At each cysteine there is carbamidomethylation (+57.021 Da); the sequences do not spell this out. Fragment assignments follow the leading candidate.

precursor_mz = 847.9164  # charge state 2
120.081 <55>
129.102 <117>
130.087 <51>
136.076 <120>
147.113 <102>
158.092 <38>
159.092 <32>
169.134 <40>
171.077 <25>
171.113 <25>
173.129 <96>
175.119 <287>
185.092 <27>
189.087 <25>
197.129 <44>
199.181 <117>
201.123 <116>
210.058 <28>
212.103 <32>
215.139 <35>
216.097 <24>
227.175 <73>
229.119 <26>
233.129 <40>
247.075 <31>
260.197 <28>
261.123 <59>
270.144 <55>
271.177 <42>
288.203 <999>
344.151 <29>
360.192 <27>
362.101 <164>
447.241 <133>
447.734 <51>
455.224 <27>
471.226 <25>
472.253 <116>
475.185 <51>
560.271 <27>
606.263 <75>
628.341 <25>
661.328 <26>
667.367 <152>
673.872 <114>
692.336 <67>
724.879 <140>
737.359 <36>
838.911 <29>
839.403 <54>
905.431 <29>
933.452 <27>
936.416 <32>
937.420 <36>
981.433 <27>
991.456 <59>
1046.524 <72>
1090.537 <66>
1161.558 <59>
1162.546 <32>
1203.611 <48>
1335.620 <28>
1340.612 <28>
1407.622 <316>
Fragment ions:
175.119  y1 +R
288.203  y2 +L
737.359  y6
667.367  y11²⁺
724.879  y12²⁺ +D
247.075  b2 +MD
362.101  b3 +D
475.185  b4 +I
1407.622  b12
158.092  y1-NH3
271.177  y2-NH3
991.456  y8-NH3
1090.537  y9-NH3
1203.611  y10-NH3
471.226  b8-NH3²⁺
838.911  precursor-H2O²⁺
839.403  precursor-NH3²⁺
199.181  int(IL-CO)
201.123  int(DI-CO)
227.175  int(IL)
229.119  int(DI)
136.076  immonium Y
Suggested sequence: MDDILVDRYGNDLR
Est. probability: 99%
PTMs: none | Source protein: NADH dehydrogenase [ubiquinone] 1 alpha subcomplex subunit 10, mitochondrial (nuo-4, Q21233) | Organism: Caenorhabditis elegans | Observed mass: 1693.818 Da | Order not fixed by the main ion series: M1-D2, L5-R8, Y9-D12

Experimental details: Species listed for the study: Caenorhabditis elegans and Homo sapiens. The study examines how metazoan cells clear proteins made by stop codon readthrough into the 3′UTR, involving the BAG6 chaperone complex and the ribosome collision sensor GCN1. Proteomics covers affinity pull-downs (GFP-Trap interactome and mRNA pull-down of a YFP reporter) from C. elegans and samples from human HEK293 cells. Worm lysates were used for GFP-Trap or UV-crosslinked biotinylated-probe mRNA pull-down. Bound proteins were digested on-bead with the iST kit (trypsin) and measured label-free on a Q Exactive HF. Proteolytic enzyme: trypsin. Instrument: Q Exactive HF, HCD.